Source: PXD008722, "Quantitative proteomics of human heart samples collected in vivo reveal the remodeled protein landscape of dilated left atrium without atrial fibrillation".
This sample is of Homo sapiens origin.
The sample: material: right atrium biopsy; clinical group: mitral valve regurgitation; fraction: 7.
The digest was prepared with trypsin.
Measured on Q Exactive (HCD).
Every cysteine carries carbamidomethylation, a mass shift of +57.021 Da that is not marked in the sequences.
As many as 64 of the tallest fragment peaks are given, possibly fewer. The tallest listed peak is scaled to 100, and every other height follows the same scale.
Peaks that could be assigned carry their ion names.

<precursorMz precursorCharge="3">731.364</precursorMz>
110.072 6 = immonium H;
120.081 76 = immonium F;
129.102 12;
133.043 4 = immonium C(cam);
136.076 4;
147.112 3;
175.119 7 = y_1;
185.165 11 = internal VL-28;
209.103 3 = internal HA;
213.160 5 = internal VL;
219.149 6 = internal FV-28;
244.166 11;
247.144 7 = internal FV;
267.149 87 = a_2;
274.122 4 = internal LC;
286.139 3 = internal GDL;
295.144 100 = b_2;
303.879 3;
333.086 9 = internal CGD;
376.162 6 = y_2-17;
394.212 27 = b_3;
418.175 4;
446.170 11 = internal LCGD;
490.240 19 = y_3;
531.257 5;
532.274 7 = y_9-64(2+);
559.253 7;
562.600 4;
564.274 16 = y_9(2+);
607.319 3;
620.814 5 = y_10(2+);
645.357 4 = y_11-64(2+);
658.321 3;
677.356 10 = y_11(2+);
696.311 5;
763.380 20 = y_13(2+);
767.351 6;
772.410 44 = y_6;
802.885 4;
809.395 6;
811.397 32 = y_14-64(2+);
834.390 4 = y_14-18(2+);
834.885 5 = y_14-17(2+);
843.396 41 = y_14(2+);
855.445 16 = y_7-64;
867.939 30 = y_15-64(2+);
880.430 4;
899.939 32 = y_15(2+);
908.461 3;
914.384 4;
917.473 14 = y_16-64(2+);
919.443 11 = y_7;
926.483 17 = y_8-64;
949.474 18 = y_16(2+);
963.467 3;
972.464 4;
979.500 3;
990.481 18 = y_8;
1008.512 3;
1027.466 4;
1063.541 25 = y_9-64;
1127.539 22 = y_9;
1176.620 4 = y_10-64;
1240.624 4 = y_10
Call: FFVLCGDLIHAM(ox)PGKPW(diox)R
How sure: 90%
Also possible: n/a
PTMs: oxidation on M12 and dioxidation on W17
Matched intensity: 88%
Source protein: Serine/threonine-protein phosphatase CPPED1 (CPPED1, Q9BRF8)
Protein's organism: Homo sapiens
Precursor neutral mass: 2191.070 Da